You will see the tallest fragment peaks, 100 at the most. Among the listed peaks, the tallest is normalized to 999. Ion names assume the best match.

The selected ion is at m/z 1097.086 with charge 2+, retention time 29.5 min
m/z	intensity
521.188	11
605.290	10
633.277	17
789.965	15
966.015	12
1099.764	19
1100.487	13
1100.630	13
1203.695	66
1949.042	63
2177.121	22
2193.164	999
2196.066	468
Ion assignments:
y10: 1203.695
y16: 1949.042
y16-H2O^2+: 966.015
prec: 2193.164
Candidates: {"MIPC[Carbamidomethyl]DFLIPVQTQHPIRK": "tentative"}
Observed mass: 2192.157 Da

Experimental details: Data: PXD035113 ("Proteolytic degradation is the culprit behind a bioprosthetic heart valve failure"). The sample was sourced from Homo sapiens. Leaflet tissue homogenised in T-PER with protease inhibitors, acetone precipitation, urea, DTT/iodoacetamide, trypsin digestion, C18 ZipTip desalting; nanoUHPLC C18 (Bruker Fifteen column), timsTOF Pro DDA-PASEF, positive mode. Digestion: trypsin.